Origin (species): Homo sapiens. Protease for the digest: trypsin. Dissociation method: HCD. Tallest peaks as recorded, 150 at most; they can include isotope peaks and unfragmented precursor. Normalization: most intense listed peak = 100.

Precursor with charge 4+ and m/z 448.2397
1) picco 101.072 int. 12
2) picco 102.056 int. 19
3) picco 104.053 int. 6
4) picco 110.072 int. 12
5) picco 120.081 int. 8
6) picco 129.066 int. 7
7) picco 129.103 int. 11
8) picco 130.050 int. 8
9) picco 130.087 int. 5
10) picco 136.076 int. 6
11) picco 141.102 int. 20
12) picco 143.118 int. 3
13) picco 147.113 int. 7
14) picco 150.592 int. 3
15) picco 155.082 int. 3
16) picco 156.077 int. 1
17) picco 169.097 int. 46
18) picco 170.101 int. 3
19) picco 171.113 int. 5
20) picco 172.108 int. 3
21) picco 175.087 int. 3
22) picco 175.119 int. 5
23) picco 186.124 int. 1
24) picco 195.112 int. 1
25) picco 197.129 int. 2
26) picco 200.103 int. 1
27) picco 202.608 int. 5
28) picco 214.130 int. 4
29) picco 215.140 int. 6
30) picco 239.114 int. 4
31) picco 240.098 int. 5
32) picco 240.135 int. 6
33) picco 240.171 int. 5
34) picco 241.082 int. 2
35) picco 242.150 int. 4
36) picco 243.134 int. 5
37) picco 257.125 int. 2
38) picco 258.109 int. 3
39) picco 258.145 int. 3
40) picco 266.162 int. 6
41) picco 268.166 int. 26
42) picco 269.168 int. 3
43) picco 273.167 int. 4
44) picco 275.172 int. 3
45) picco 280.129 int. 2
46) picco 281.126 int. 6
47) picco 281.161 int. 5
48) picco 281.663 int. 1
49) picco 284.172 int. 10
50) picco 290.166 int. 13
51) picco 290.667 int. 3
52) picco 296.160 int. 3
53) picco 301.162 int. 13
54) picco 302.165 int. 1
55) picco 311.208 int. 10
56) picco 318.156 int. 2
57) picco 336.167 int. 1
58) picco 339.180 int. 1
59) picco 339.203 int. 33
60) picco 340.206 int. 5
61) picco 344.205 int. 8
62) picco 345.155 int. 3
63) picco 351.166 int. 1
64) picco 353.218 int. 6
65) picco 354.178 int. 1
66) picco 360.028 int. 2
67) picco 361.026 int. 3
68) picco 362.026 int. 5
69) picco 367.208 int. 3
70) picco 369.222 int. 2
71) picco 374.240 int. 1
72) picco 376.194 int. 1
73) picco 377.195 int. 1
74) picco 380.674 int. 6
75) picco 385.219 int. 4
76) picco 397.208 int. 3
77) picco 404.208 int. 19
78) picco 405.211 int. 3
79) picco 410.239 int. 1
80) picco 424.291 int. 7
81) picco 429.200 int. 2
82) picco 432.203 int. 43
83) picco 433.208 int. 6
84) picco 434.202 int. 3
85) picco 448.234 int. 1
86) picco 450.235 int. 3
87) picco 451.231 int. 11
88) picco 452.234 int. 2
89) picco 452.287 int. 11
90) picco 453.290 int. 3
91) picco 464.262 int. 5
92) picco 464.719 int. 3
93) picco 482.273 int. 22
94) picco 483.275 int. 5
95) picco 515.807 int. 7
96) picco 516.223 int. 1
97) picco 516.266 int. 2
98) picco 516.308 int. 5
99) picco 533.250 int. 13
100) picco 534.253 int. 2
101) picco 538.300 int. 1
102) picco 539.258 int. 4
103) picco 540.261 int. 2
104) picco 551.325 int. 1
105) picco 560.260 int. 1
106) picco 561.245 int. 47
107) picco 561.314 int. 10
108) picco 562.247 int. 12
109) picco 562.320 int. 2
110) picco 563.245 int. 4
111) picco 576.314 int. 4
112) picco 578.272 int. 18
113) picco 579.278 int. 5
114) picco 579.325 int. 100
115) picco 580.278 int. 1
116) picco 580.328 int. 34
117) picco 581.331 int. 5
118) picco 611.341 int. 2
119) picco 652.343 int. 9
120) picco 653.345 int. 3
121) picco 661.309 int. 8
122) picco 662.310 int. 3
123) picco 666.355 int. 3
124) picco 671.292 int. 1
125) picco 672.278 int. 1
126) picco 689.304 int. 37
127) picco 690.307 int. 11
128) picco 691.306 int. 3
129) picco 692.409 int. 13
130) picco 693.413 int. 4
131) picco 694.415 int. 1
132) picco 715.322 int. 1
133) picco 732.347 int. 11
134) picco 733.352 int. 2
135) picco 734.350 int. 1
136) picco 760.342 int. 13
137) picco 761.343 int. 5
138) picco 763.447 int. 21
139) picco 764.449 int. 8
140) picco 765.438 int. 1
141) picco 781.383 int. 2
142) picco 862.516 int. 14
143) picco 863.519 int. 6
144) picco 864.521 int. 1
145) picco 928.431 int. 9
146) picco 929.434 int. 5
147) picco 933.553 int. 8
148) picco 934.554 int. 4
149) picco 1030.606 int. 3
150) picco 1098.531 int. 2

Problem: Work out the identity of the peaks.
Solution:
| m/z | ion |
|---|---|
| 579.325 | y5 |
| 561.245 | b5 |
| 169.097 | internal AP |
| 432.203 | b4 |
| 689.304 | b6 |
| 580.328 | y5 M+1 |
| 339.203 | internal APAV |
| 268.166 | internal PAV |
| 482.273 | y4 |
| 763.447 | y7 |
| 141.102 | internal AP-CO |
| 404.208 | a4 |
| 102.056 | Imm-E |
| 862.516 | y8 |
| 533.250 | a5 |
| 301.162 | b3 |
| 760.342 | b7 |
| 290.166 | y5^2 |
| 692.409 | y6 |
| 101.072 | Imm-Q |
| 110.072 | Imm-H |
| 562.247 | b5 M+1 |
| 452.287 | internal PAVAL |
| 690.307 | b6 M+1 |
| 129.103 | y1-H2O |
| 732.347 | a7 |
| 561.314 | y5-H2O |
| 284.172 | y2 |
| 928.431 | b9 |
| 764.449 | y7 M+1 |
| 661.309 | a6 |
| 933.553 | y9 |
| 344.205 | y10^3 |
| 515.807 | y10^2 |
| 147.113 | y1 |
| 240.135 | internal APA |
| 863.519 | y8 M+1 |
| 433.208 | b4 M+1 |
| 266.162 | y2-H2O |
| 380.674 | b7^2 |
| 281.126 | b5^2 |
| 104.053 | Imm-M |
| 240.098 | internal EQ-H2O |
| 281.161 | y5-H2O^2 |
| 761.343 | b7 M+1 |
| 171.113 | internal AV |
| 516.308 | y10^2 M+1 |
| 130.087 | y1-NH3 |
| 929.434 | b9 M+1 |
| 340.206 | internal APAV M+1 |
| 464.262 | y4-H2O |
| 581.331 | y5 M+2 |
| 483.275 | y4 M+1 |
| 693.413 | y6 M+1 |
| 242.150 | internal AVA |
| 239.114 | internal TH |
| 385.219 | y3 |
| 214.130 | b2 |
| 934.554 | y9 M+1 |
| 273.167 | a3 |
| 170.101 | internal AP M+1 |
| 662.310 | a6 M+1 |
| 453.290 | internal PAVAL M+1 |
| 143.118 | internal AV-CO |
| 691.306 | b6 M+2 |
| 1030.606 | y10 |
| 290.667 | y5^2 M+1 |
| 367.208 | y3-H2O |
| 464.719 | b9^2 |
| 296.160 | internal PPT |
| 172.108 | internal QA-CO |
| 269.168 | internal PAV M+1 |
| 345.155 | b6^2 |
| 405.211 | a4 M+1 |
| 258.109 | internal EQ |
| 429.200 | b8^2 |
| 534.253 | a5 M+1 |
| 562.320 | y5-H2O M+1 |
| 1098.531 | b11 |
| 318.156 | internal PTH-H2O |
| 733.352 | a7 M+1 |
| 671.292 | b6-H2O |
| 734.350 | a7 M+2 |
| 864.521 | y8 M+2 |
| 281.663 | y5-H2O^2 M+1 |
| 336.167 | internal PTH |
| 551.325 | y11^2 |
| 200.103 | internal QA |
| 672.278 | b6-NH3 |
| 302.165 | b3 M+1 |
| 694.415 | y6 M+2 |
| 195.112 | internal PP |

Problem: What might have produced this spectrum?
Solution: RGSMEQAPAVALPPTHK
Confidence: 0.99
Could also be: none

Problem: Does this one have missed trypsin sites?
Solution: 1 (after R1).

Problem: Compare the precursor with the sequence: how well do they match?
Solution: Theoretical m/z = 448.2399, thus error = -0.4 ppm.